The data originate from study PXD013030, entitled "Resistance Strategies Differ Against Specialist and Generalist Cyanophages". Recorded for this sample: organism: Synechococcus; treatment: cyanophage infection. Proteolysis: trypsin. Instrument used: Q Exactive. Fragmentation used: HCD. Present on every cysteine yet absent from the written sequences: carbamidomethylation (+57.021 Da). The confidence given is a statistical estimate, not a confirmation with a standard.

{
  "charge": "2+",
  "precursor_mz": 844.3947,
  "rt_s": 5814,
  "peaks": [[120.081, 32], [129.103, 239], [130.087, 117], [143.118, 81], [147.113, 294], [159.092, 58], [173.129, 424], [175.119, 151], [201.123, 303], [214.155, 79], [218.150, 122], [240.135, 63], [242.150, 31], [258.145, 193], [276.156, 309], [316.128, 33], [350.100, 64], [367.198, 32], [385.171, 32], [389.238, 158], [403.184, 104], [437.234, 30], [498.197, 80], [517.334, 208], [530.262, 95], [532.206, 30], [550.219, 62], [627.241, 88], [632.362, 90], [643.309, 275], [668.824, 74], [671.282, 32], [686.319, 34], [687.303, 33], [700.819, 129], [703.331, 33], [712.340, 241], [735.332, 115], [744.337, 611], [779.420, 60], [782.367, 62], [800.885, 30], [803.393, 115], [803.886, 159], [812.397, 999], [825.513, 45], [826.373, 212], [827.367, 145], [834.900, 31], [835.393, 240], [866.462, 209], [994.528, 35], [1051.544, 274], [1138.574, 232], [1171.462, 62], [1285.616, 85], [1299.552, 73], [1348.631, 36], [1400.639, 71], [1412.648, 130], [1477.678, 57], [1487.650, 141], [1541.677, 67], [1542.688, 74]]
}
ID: SLSDM[Oxidation]SGQSFDKIEK
Confidence in the match: near certain
Runners-up: none
Mods: oxidation on M5
Formula: C70H114N18O28S
Calculated monoisotopic mass: 1686.7771 Da
Explained intensity: 77%
Cleavages seen: 13 of 14
Residues the ladder does not order: S9-F10
Annotation:
120.081 Imm-F
129.103 y1-H2O
130.087 y1-NH3
147.113 y1
173.129 a2
201.123 b2
258.145 y2-H2O
276.156 y2
350.100 int SDM[Oxidation]
385.171 b4-H2O
389.238 y3
403.184 b4
517.334 y4
532.206 b5-H2O
550.219 b5
632.362 y5
643.309 y11^2
668.824 y12-CH4SO^2
700.819 y12^2
712.340 y13-CH4SO^2
735.332 y13-H2O^2
744.337 y13^2
800.885 y14^2
812.397 prec-CH4SO^2
835.393 prec-H2O^2
866.462 y7
994.528 y8
1051.544 y9
1138.574 y10
1171.462 b11
1285.616 y11
1299.552 b12
1348.631 b13-CH4SO
1400.639 y12
1412.648 b13
1477.678 b14-CH4SO
1541.677 b14
1542.688 b14 isotope